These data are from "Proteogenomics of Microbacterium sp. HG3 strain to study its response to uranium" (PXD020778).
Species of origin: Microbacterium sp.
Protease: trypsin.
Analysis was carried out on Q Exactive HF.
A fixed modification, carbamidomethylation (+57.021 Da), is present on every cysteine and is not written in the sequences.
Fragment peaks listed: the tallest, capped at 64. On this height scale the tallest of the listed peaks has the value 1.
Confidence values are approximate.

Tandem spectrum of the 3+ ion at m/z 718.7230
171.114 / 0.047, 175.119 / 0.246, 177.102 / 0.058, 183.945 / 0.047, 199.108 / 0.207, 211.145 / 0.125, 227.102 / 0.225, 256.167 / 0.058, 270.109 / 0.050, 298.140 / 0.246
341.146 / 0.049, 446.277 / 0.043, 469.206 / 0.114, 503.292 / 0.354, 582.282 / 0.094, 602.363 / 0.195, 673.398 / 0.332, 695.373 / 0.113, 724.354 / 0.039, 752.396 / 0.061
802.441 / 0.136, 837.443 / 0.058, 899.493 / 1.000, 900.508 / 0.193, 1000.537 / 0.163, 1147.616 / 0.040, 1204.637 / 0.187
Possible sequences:
* AALPDGAQLLGFTPEAVGTAVR | 99%
Modified residues: none; Molecular formula: C96H156N26O30; Bonds covered: 13 of 21; Observed mass: 2153.147 Da; Residues the ladder does not order: A1-L3, P4-Q8, T19-V21
Peak labels:
899.49,y9
503.29,y5
673.40,y7
175.12,y1
298.14,int. PEA
227.10,int. PE
199.11,int. TP
602.36,y6
1204.64,y12
1000.54,y10
802.44,y8
211.15,int. LP
469.21,int. PDGAQ
256.17,b3
837.44,b9
270.11,int. PDG
341.15,int. PDGA
171.11,int. LG
446.28,y4
1147.62,y11
724.35,b8